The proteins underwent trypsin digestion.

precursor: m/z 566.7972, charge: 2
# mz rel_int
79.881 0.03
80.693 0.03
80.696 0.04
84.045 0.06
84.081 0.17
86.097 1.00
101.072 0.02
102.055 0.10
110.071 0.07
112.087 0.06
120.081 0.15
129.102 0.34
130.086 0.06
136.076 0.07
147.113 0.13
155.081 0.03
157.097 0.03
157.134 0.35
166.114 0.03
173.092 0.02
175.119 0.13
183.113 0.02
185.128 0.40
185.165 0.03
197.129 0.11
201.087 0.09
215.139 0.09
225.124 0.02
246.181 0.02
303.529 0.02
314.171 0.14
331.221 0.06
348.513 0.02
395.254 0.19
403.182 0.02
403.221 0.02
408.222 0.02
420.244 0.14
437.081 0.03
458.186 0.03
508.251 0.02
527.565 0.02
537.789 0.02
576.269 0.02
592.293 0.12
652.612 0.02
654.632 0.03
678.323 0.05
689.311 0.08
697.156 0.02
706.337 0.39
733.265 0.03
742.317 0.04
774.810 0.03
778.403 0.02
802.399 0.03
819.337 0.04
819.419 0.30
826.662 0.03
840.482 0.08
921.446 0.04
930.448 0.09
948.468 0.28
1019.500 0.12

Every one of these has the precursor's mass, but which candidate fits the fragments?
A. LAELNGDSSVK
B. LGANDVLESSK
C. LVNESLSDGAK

Final answer: A, LAELNGDSSVK. A count of matched b and y ions gives 10 for A, 2 for B and 2 for C.

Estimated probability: 99%
Fragment assignments: imm. E-H2O 84.045; imm. K-NH3 84.081; imm. L/I 86.097; imm. E 102.055; y1-H2O 129.102; y1-NH3 130.086; y1 147.113; a2 157.134; internal AE-CO 173.092; b2 185.128; internal AE 201.087; y2 246.181; b3 314.171; y4-NH3 403.221; y4 420.244; y6 592.293; y7-NH3 689.311; y7 706.337; y8-NH3 802.399; y8 819.419; y9-H2O 930.448; y9 948.468; y10 1019.500